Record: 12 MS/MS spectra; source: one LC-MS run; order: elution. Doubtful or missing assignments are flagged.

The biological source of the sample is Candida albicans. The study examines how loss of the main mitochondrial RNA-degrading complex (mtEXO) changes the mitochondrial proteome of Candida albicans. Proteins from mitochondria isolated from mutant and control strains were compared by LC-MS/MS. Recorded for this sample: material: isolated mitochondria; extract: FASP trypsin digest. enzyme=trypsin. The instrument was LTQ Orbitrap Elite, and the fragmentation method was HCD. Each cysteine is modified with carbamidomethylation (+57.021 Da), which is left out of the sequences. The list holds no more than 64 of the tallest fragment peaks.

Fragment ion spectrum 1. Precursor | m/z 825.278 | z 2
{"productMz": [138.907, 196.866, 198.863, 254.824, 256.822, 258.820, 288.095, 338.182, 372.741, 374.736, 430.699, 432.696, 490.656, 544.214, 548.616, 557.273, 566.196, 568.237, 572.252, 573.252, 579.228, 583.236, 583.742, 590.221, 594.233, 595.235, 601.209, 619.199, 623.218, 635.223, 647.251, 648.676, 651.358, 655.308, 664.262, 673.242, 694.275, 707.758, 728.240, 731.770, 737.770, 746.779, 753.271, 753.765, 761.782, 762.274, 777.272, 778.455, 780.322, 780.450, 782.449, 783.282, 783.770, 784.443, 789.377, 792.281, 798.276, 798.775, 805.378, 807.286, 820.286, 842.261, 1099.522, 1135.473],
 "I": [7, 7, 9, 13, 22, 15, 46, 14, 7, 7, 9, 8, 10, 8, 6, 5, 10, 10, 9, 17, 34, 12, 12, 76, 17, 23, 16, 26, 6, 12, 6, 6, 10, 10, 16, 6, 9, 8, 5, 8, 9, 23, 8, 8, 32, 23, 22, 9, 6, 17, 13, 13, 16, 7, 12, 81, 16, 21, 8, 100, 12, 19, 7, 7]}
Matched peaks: no ion series assigned
Best hit: no reliable match

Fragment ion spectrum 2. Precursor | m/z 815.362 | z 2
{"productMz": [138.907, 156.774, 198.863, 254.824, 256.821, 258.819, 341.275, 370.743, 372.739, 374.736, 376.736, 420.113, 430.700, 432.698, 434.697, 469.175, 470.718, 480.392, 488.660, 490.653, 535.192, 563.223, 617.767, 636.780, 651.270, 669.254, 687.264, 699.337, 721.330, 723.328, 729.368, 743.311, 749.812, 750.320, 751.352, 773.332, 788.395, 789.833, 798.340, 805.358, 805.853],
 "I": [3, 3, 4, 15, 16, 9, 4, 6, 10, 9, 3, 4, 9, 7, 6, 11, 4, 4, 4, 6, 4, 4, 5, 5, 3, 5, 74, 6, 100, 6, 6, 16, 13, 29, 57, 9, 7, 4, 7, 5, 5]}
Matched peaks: no ion series assigned
Best hit: none found

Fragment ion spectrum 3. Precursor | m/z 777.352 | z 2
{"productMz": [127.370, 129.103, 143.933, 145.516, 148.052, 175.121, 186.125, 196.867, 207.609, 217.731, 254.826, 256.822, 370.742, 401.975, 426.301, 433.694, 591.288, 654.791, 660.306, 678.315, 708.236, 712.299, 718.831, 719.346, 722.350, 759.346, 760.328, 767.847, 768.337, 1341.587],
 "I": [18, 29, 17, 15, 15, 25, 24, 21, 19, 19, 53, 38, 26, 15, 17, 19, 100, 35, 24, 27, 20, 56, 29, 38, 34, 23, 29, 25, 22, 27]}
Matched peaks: no ion series assigned
Best hit: no peptide assigned

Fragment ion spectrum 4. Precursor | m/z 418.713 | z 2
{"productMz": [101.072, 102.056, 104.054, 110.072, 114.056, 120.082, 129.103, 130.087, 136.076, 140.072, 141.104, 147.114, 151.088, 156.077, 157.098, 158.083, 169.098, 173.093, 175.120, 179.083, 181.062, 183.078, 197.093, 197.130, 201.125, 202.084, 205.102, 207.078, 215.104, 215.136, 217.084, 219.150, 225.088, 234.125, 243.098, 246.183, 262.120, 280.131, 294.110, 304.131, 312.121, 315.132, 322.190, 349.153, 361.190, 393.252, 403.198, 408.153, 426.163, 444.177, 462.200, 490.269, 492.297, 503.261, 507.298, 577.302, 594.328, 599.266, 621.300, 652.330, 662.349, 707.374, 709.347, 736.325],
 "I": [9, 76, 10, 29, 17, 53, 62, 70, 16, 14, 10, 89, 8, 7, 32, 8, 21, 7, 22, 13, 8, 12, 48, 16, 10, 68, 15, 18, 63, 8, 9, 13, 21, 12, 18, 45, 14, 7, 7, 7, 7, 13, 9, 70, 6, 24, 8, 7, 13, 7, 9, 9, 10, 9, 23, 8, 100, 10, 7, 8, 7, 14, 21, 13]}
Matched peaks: no ion series assigned
Best hit: no peptide assigned

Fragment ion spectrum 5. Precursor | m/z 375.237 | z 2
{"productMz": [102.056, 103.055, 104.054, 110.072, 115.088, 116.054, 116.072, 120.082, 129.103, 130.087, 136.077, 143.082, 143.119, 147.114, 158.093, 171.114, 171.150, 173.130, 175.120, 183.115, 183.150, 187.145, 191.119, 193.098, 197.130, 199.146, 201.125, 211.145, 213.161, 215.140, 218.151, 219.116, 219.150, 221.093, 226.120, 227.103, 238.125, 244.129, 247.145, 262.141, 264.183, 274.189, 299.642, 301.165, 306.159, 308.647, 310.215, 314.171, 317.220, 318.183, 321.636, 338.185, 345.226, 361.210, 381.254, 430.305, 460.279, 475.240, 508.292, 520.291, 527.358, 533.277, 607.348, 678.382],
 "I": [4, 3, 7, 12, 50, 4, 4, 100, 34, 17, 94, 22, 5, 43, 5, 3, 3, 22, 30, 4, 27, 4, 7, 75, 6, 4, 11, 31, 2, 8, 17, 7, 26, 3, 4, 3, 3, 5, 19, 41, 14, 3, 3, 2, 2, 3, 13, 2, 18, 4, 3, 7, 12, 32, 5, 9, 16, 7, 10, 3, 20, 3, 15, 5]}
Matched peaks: no ion series assigned
Best hit: no confident match

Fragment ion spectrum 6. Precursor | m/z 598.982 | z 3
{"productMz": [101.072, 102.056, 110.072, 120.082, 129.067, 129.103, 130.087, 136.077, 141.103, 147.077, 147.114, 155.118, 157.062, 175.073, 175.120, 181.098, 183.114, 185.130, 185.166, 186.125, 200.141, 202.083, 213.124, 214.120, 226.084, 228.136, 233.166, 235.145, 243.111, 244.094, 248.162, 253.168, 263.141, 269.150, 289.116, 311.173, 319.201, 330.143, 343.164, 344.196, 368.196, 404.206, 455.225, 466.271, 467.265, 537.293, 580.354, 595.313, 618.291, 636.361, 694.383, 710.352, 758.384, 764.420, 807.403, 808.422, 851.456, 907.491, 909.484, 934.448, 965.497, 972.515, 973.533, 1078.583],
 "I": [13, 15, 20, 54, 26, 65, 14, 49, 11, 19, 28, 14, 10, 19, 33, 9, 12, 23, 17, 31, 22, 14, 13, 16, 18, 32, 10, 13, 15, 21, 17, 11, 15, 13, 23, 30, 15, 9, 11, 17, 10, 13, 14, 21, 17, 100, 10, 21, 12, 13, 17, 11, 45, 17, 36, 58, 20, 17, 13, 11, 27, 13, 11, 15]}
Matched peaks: no ion series assigned
Best hit: unidentified

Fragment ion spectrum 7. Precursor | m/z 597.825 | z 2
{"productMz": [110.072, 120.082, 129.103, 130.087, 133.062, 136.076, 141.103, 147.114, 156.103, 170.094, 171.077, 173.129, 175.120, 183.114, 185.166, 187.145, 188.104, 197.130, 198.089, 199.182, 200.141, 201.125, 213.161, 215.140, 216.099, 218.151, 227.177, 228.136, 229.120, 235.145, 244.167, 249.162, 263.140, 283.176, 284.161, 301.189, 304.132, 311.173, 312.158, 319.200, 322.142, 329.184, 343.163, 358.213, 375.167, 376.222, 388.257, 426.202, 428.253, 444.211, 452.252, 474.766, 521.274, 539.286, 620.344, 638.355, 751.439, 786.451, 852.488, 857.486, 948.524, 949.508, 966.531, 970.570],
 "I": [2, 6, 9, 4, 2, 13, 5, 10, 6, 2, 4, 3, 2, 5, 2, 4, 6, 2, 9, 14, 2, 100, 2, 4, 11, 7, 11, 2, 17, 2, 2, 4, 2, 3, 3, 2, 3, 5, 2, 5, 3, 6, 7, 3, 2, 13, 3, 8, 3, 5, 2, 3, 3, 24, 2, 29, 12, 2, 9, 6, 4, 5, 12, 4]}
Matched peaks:
120.082  immonium F
129.103  y1-H2O
130.087  y1-NH3
147.114  y1
188.104  int. NT-CO
198.089  int. NT-H2O
200.141  int. IN-CO
201.125  a2
216.099  int. NT
228.136  int. IN
229.120  b2
311.173  int. INT-H2O
329.184  int. INT
343.163  b3
376.222  y6^2
426.202  b4-H2O
444.211  b4
474.766  y8-H2O^2
751.439  y6
852.488  y7
948.524  y8-H2O
949.508  y8-NH3
966.531  y8
Best hit: DINTFAMRVK
Estimated probability: 0.40

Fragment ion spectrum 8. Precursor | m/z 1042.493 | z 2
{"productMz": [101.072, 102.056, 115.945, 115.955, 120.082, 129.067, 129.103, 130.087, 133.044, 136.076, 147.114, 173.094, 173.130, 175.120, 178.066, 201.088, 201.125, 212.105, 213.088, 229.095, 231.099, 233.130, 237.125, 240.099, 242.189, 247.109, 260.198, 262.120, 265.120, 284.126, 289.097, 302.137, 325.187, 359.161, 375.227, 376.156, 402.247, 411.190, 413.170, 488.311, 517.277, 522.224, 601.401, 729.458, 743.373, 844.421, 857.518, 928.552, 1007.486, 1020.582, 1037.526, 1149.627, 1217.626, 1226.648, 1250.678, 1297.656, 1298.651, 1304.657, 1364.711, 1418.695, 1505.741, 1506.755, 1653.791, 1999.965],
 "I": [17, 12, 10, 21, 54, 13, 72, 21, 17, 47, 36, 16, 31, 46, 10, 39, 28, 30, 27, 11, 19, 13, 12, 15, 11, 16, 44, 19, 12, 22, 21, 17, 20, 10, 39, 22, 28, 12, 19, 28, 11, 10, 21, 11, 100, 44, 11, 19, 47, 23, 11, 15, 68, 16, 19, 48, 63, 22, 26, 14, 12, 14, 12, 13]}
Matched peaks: no ion series assigned
Best hit: none found

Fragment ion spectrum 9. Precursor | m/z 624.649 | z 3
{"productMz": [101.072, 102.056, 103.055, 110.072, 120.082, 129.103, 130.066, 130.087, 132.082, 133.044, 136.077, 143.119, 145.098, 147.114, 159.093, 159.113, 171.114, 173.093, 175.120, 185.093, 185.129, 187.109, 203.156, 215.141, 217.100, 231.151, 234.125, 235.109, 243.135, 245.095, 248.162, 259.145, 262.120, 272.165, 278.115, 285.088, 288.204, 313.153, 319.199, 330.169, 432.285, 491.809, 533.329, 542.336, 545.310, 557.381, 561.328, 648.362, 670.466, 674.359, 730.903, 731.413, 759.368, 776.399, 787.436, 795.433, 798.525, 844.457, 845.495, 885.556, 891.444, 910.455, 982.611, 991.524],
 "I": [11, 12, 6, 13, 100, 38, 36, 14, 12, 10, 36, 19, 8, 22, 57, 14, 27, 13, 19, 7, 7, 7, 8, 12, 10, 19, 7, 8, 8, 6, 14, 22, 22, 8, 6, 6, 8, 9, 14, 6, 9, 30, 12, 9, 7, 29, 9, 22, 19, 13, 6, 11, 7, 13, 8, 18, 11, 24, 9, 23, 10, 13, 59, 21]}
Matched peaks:
101.072  immonium Q
102.056  immonium E
120.082  immonium F
129.103  y1-H2O
130.087  y1-NH3
136.077  immonium Y
147.114  y1
159.093  immonium W
248.162  y2
272.165  y5-H2O^2
319.199  y3
330.169  int. SEL
432.285  y4
561.328  y5
648.362  y6
759.368  b6-NH3
776.399  b6
795.433  y7
910.455  y8
Best hit: KLEQYNWDFSELATK
Estimated probability: 0.99

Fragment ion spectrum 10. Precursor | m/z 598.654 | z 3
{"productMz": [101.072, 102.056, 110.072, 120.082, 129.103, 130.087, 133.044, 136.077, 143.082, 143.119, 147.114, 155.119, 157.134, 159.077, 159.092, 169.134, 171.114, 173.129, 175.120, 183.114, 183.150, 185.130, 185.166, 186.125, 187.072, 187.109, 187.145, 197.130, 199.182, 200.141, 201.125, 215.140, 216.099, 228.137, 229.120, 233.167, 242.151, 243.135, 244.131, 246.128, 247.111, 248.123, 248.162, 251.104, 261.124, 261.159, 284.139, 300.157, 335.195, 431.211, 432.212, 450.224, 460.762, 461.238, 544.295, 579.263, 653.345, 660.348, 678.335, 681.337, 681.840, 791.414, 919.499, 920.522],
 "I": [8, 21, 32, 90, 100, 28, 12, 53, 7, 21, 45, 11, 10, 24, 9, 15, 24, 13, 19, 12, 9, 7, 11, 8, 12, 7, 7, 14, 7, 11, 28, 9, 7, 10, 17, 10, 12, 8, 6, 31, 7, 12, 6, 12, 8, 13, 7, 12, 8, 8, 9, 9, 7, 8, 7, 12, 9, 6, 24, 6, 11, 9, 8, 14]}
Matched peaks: no ion series assigned
Best hit: unknown

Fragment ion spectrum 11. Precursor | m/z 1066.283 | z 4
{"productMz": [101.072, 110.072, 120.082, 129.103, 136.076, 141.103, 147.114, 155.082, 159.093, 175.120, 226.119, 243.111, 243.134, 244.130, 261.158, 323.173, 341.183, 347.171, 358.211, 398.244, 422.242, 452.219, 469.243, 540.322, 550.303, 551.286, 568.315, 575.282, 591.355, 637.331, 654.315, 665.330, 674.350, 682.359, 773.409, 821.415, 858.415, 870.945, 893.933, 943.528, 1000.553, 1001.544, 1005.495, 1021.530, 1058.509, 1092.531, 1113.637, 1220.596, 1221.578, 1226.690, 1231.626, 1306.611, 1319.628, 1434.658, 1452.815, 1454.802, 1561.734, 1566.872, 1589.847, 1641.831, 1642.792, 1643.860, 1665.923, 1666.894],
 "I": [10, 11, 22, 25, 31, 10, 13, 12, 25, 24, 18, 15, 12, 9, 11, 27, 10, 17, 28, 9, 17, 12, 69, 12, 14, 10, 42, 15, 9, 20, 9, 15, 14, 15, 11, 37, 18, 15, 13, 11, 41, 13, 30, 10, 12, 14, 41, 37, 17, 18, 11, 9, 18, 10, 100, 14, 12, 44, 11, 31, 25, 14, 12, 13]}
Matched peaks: no ion series assigned
Best hit: no confident match

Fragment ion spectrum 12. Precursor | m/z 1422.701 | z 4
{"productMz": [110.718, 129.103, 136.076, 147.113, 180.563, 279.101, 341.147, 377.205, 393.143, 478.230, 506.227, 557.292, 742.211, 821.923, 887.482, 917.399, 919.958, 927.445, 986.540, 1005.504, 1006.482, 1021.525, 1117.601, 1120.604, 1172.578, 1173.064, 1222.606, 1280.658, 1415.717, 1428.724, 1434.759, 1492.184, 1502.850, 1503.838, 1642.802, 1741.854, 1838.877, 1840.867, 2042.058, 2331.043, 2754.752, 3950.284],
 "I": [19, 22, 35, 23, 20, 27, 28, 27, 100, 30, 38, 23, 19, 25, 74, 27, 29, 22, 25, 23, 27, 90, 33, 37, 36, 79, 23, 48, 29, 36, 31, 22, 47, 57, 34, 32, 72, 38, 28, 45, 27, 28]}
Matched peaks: no ion series assigned
Best hit: no reliable match